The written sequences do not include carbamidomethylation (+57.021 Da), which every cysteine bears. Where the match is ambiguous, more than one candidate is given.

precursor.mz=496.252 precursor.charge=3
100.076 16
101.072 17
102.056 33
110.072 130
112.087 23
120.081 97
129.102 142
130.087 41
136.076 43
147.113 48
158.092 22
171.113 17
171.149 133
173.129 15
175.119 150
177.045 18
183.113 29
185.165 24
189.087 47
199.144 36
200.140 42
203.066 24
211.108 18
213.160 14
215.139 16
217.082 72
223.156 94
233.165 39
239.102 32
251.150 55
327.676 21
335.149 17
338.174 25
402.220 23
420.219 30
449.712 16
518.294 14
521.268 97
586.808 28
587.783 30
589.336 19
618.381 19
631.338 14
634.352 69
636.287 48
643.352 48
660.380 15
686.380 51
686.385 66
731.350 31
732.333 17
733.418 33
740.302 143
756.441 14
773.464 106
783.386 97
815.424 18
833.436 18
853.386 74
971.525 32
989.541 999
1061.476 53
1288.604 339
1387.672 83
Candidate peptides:
1. VVNLYDEHGERR [confident]
Chemical formula: C63H99N21O21
Matched intensity: 30%
From protein: IFT80/172/WDR35 TPR domain-containing protein (Tb10.70.6920, Q38CC3)
Protein positions: 39-50
Protein's organism: Trypanosoma brucei
Observed mass: 1485.734 Da
Peaks accounted for:
1288.604	y10
175.119	y1
171.149	a2
110.072	imm H
783.386	y6
1387.672	y11
1061.476	y8
636.287	y10-NH3^2
136.076	imm Y
199.144	b2
102.056	imm E
587.783	y9^2
112.087	imm R-NH3
158.092	y1-NH3
327.676	y5^2
589.336	b5
449.712	y7^2

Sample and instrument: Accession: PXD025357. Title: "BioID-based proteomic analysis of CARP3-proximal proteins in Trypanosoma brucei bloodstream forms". Biological source: Trypanosoma brucei. Sample conditions: material: cells; time: bloodstream form. Peptides were generated by digestion with trypsin. The spectra were recorded on Q Exactive. Charge deconvolution was applied to those fragments whose charge was readable.